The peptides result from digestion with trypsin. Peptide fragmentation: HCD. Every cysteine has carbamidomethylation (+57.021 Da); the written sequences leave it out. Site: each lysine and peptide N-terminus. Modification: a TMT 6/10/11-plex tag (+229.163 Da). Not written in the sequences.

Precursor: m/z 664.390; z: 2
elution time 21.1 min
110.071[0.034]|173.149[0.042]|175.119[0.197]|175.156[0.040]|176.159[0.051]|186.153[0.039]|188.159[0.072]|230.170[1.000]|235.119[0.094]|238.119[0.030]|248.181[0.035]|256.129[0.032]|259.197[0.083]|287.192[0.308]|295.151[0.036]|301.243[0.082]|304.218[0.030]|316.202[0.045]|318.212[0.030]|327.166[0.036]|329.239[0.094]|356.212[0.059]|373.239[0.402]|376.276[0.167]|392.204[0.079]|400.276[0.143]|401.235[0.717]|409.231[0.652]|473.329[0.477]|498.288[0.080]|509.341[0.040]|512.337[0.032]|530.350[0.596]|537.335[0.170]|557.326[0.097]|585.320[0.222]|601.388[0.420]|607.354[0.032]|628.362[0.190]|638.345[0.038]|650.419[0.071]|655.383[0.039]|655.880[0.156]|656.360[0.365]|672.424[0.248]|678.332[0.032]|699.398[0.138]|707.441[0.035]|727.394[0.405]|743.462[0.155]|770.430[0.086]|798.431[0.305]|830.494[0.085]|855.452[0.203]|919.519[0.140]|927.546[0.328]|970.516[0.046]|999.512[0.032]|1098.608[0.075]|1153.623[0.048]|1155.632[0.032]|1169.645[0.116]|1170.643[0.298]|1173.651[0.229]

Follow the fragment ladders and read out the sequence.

The precursor m/z of 664.390 at charge 2+ translates to a neutral mass of 1326.765 Da.

y ions, from the C-terminus, starting at water plus a proton (19.018):
y1 376.276: +357.258 = K(+229.16)
y2 473.329: +97.053 = P
y3 530.350: +57.021 = G
y4 601.388: +71.038 = A
y5 672.424: +71.036 = A
y6 743.462: +71.038 = A
y7 830.494: +87.032 = S
y8 927.546: +97.052 = P
Taking the last y ion from MH+ leaves 400.23 = perhaps G + N, after taking off the terminal +229.16 (order unknown)

b ladder, starting at 1.007 for a proton, read from the N-terminus:
b1 287.192: +286.185 = G with the terminal +229.16
b2 401.235: +114.043 = N
b3 498.288: +97.053 = P
b4 585.320: +87.032 = S
b5 656.360: +71.040 = A
b6 727.394: +71.034 = A
b7 798.431: +71.037 = A
b8 855.452: +57.021 = G
What remains between the final b ion and the whole peptide (MH+, less water)? 454.31 = perhaps K(+229.16) + P (order unknown)

The peptide GNPSAAAGPK is the match, with a theoretical mass of 1326.766 Da.

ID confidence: 99%
Fragment assignments: [(230.170, "tag ion"), (401.235, "b2"), (530.350, "y3"), (473.329, "y2"), (601.388, "y4"), (727.394, "b6"), (373.239, "a2"), (656.360, "b5"), (927.546, "y8"), (287.192, "b1"), (798.431, "b7"), (672.424, "y5"), (585.320, "b4"), (855.452, "b8"), (628.362, "a5"), (376.276, "y1"), (655.880, "precursor-NH3 2+"), (743.462, "y6"), (699.398, "a6"), (557.326, "a4"), (830.494, "y7"), (259.197, "a1"), (498.288, "b3"), (655.383, "precursor-H2O 2+"), (638.345, "b5-H2O"), (327.166, "internal PSAA"), (256.129, "internal PSA"), (512.337, "y3-H2O"), (238.119, "internal PSA-H2O")]